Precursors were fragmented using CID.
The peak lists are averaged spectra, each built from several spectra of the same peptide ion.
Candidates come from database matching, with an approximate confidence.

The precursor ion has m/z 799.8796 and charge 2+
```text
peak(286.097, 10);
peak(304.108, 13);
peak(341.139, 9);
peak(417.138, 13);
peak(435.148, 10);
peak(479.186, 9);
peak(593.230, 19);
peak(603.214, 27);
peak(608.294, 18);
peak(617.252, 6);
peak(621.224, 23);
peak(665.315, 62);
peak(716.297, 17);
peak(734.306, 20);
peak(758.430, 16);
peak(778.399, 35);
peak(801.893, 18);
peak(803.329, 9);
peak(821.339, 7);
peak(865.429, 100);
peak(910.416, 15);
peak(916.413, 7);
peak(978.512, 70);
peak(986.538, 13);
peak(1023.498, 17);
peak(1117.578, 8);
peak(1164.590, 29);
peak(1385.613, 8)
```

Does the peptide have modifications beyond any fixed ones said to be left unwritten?
No reportable modification.

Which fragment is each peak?
mz,ion
608.29,y5
665.32,y6 +G
778.40,y7 +L
865.43,y8 +S
978.51,y9 +L
1164.59,y10 +W
304.11,b3 +ESS
435.15,b4 +M
621.22,b5 +W
734.31,b6 +L
821.34,b7 +S
286.10,b3-H2O
417.14,b4-H2O
603.21,b5-H2O
716.30,b6-H2O
803.33,b7-H2O
916.41,b8-H2O
593.23,a5

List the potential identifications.
ESSMWLSLGGFQEK
ID confidence: almost certain, 99%
Next best: -

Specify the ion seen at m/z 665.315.
m/z 665.315, ion y6, the last 6 residues (GGFQEK), charge 1+.